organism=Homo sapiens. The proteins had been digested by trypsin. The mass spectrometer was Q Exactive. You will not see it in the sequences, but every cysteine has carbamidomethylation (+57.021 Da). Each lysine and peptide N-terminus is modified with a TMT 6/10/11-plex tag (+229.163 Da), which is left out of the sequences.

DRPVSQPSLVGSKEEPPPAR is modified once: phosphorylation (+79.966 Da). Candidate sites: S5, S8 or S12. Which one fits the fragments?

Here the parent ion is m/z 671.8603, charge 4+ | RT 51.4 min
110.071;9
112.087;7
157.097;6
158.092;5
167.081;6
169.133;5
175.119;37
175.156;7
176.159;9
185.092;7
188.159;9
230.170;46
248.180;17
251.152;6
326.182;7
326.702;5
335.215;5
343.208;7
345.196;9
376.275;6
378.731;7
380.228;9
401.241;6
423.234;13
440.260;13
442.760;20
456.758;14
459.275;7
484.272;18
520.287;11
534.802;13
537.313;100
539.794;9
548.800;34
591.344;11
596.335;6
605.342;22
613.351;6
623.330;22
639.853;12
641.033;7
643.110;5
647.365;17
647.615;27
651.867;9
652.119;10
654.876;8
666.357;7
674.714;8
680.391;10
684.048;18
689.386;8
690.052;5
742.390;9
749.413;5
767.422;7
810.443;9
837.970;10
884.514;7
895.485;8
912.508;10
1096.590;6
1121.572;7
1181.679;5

The site is S12, that is, DRPVSQPSLVGS[+79.9663]KEEPPPAR. Supporting ion data: b(8)^2+ at 548.800, b(9)^2+ at 605.342 and b(10)^2+ at 654.876. Fit: S12, not S8. S12, not S5, is consistent with b(6)^2+ at 456.758, b(8)^2+ at 548.800 and b(9)^2+ at 605.342.

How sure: 0.99
Peak annotations: 112.09: R-17 immonium, 157.10: VG internal, 158.09: y(1)-17, 167.08: PS-18 internal, 175.12: y(1), 185.09: PS internal, 230.17: cleaved tag, 251.15: b(2)^2+, 326.18: y(3)-17, 343.21: y(3), 345.20: b(1), 423.23: y(4)-17, 440.26: y(4), 456.76: b(6)^2+, 484.27: b(2)-17, 520.29: y(5)-17, 537.31: y(5), 539.79: b(8)-18^2+, 548.80: b(8)^2+, 596.34: b(9)-18^2+, 605.34: b(9)^2+, 639.85: y(10)-98^2+, 647.37: precursor-98^4+, 647.62: precursor-98^4+ 13C, 654.88: b(10)^2+, 666.36: y(6), 680.39: b(4)-17, 689.39: y(11)-98^2+, 767.42: b(5)-17, 837.97: y(14)-98^2+, 884.51: a(6), 895.49: b(6)-17, 912.51: b(6), 1096.59: b(8)